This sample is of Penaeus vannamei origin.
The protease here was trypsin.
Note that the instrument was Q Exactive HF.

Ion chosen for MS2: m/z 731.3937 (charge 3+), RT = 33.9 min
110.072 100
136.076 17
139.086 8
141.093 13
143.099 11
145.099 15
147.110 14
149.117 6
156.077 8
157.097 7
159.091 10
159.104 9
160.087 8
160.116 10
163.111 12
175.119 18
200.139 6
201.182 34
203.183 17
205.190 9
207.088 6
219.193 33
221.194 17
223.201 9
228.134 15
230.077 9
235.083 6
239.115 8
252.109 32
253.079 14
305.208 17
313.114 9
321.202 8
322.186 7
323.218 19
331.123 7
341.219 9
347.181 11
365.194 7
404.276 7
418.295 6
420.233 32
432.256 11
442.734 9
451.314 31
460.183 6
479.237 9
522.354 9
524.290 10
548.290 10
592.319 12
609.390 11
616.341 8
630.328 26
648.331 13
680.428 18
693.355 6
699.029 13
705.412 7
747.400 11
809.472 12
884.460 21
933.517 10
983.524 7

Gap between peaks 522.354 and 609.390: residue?
The interval measures 87.036 and matches serine (S), residue mass 87.032.

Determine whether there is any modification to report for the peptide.
The answer is yes: an iTRAQ 8-plex tag on K17.

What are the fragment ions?
- immonium H, 110.072
- b2, 252.109
- y1, 451.314
- y9^2+, 630.328
- y4, 680.428
- b5, 592.319
- y5, 809.472
- b3-H2O, 347.181
- y3, 609.390
- b8, 933.517
- y7^2+, 524.290
- internal LNL, 341.219
- y2, 522.354
- b4, 479.237
- b6, 705.412
- b3, 365.194
- b2-NH3, 235.083

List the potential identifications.
HNLNLIIDPDTHEASAK[iTRAQ8plex] (confidence 99%)

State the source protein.
Beta-1,3-glucan-binding protein (C7M84_006714, A0A3R7PKG4), residues 2982 to 2998.

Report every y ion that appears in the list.
y1, y2, y3, y4, y5, y7 and y9.

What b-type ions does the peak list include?
b2, b3, b4, b5, b6 and b8.